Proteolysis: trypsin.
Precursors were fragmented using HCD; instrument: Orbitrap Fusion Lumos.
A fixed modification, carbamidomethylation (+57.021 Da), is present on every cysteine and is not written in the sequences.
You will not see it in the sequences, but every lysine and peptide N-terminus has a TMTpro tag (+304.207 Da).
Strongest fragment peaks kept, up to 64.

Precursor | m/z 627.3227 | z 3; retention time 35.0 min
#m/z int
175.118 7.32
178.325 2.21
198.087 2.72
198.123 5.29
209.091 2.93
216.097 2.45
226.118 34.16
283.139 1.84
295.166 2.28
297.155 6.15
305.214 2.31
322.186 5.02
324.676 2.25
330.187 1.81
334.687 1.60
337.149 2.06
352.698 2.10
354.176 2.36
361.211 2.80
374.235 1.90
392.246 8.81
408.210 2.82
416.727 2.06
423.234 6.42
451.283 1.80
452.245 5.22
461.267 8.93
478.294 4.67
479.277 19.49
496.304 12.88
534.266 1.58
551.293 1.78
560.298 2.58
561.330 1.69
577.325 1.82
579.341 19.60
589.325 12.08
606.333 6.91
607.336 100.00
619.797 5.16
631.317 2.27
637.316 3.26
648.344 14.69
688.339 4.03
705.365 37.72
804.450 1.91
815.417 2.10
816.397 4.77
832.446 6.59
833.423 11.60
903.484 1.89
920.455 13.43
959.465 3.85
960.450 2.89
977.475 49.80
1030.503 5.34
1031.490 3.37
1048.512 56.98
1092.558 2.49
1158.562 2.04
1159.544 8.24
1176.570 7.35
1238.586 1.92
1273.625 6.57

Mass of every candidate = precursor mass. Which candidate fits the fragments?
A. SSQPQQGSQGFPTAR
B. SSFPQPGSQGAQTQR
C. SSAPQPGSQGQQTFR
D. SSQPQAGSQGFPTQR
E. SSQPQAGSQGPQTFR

Candidate E: SSQPQAGSQGPQTFR. b and y ions matched in the spectrum: 12 for A, 4 for B, 6 for C, 16 for D and 19 for E.

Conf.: confident
Fragment assignments:
- b3, 607.336
- y10, 1048.512
- y9, 977.475
- y6, 705.365
- internal-QP, 226.118
- a3, 579.341
- b2, 479.277
- y5, 648.344
- y8, 920.455
- b3-H2O, 589.325
- y7, 833.423
- b2-H2O, 461.267
- b1, 392.246
- y11-NH3, 1159.544
- y11, 1176.570
- y1, 175.118
- b5, 832.446
- y12, 1273.625
- y3, 423.234
- internal-PQA, 297.155
- b8-NH3, 1030.503
- internal-QP-CO, 198.123
- y2, 322.186
- y7-NH3, 816.397
- y6-NH3, 688.339
- y9-H2O, 959.465
- y10-NH3, 1031.490
- y12^2, 637.316
- y9-NH3, 960.450
- y7-H2O^2, 408.210
- internal-SQ-H2O, 198.087
- internal-SQ, 216.097
- internal-QPQ, 354.176
- tag ion, 305.214
- y5-NH3, 631.317
- y5^2, 324.676
- b5-NH3, 815.417
- b9-NH3, 1158.562
- a5, 804.450
- b6, 903.484
- internal-QGP, 283.139
- a2, 451.283
- y4, 551.293
- y4-NH3, 534.266